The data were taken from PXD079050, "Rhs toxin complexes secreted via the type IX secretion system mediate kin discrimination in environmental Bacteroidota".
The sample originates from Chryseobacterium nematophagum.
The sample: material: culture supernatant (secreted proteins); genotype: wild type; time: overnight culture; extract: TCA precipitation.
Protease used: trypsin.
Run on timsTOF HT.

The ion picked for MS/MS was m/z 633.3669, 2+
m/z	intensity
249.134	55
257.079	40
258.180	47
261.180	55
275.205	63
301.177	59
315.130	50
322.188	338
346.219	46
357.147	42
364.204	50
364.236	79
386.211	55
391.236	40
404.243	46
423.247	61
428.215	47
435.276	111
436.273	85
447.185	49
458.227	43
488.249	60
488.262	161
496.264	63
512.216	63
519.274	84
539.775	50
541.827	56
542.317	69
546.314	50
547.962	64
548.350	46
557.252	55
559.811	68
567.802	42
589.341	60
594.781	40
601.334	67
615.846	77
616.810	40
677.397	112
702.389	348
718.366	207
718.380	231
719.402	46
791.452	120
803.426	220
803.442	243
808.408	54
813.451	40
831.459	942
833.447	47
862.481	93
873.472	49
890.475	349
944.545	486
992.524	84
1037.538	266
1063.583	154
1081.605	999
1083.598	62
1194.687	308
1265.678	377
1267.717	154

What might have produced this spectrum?
ALHIIENAEKK - 99%

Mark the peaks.
y2-NH3 258.180
y2 275.205
int. ENA 315.130
b3 322.188
int. LHI 364.236
y3 404.243
int. IENA 428.215
b4 435.276
b9 2+ 496.264
b5 548.350
y5 589.341
b6 677.397
y6 718.380
b7 791.452
y7-H2O 813.451
y7 831.459
b8 862.481
y8 944.545
y9-H2O 1063.583
y9 1081.605
y10 1194.687